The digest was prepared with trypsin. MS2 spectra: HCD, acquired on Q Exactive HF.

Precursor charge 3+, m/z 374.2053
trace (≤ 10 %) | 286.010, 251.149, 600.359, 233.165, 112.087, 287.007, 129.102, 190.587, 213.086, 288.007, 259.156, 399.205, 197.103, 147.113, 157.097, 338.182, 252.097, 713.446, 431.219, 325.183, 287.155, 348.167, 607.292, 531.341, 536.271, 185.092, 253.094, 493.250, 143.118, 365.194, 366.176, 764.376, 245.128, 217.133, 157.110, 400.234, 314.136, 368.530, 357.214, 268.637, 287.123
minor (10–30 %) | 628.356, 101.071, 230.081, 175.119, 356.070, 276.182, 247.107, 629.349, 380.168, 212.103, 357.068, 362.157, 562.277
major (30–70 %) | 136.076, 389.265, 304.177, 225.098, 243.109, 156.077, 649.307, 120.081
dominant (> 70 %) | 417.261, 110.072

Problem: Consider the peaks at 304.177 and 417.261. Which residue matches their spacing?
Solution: The peaks are 113.084 apart, matching leucine or isoleucine (L/I) with residue mass 113.084.

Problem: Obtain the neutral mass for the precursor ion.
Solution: First m/z − 1.00728, then × 3: 1119.594 Da.

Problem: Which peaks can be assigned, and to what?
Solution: H immonium at 110.072 | R-NH3 immonium at 112.087 | F immonium at 120.081 | y1 at 156.077 | y3^2 at 190.587 | internal PN at 212.103 | y2-H2O at 225.098 | y2 at 243.109 | internal LH at 251.149 | a2 at 276.182 | b2 at 304.177 | internal LHS at 338.182 | y3-H2O at 362.157 | internal NLH at 365.194 | p-NH3^3 at 368.530 | y3 at 380.168 | a3 at 389.265 | b3-NH3 at 400.234 | b3 at 417.261 | y4 at 493.250 | a5 at 600.359 | y5 at 607.292 | b5 at 628.356

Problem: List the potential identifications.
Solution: RFLPNLHSH, probability 0.99